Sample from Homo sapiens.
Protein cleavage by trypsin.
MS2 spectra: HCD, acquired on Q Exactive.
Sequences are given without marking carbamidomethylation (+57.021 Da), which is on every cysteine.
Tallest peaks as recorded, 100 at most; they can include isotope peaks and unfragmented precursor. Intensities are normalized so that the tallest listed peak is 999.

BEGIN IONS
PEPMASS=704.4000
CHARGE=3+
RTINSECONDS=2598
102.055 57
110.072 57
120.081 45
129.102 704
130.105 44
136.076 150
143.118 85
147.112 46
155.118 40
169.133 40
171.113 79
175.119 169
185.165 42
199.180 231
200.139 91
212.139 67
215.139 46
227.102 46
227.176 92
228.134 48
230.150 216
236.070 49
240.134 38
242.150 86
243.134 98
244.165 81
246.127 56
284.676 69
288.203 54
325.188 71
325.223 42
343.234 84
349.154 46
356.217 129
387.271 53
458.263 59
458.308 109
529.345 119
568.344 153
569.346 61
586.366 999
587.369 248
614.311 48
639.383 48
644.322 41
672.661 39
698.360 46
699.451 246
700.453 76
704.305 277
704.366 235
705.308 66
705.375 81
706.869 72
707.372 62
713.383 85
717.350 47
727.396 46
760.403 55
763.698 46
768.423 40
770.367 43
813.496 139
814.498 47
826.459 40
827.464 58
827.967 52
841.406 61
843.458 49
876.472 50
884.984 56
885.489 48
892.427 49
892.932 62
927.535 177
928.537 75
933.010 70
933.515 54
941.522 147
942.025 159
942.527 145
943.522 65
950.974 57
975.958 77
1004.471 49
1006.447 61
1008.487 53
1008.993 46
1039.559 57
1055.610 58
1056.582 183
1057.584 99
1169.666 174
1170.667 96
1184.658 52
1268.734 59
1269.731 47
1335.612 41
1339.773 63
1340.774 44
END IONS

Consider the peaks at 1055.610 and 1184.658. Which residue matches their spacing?
Taking the difference yields 129.048, in agreement with glutamate (E), residue mass 129.043.

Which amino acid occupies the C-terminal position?
Arginine, written R.

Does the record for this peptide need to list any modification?
No, nothing to report.

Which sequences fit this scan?
TKLDGEKAVLENNLGAAVLR (99%)

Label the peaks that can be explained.
- y1, 175.119
- y2, 288.203
- y3, 387.271
- y4, 458.308
- y5, 529.345
- y6, 586.366
- y7, 699.451
- y8, 813.496
- y9, 927.535
- y10, 1056.582
- y11, 1169.666
- y12, 1268.734
- y13, 1339.773
- y16^2, 827.464
- y17^2, 884.984
- y18^2, 941.522
- b2, 230.150
- b3, 343.234
- b4, 458.263
- b6, 644.322
- b8, 843.458
- b10, 1055.610
- b11, 1184.658
- b13^2, 706.869
- y10-NH3, 1039.559
- y17-NH3^2, 876.472
- y18-NH3^2, 933.010
- b2-H2O, 212.139
- b3-H2O, 325.223
- b13-NH3^2, 698.360
- int AV-CO, 143.118
- int AV, 171.113
- int KA, 200.139
- int LE-CO, 215.139
- int LGA, 242.150
- int LE, 243.134
- E immonium, 102.055
- y6 M+1, 587.369
- y7 M+1, 700.453
- b13^2 M+1, 707.372
- y8 M+1, 814.498
- y16^2 M+1, 827.967
- y17^2 M+1, 885.489
- y9 M+1, 928.537
- y18-NH3^2 M+1, 933.515
- y18^2 M+1, 942.025
- y18^2 M+2, 942.527
- y10 M+1, 1057.584
- y11 M+1, 1170.667
- y12 M+1, 1269.731
- y13 M+1, 1340.774
Further peaks fit a co-eluting peptide: NLNEKDYELLCLDGTRKPVEEYANCHLAR, 5+, precursor 704.94. Ions: b2 228.134, y6 770.367, y7 841.406, y8 1004.471, b8 1006.447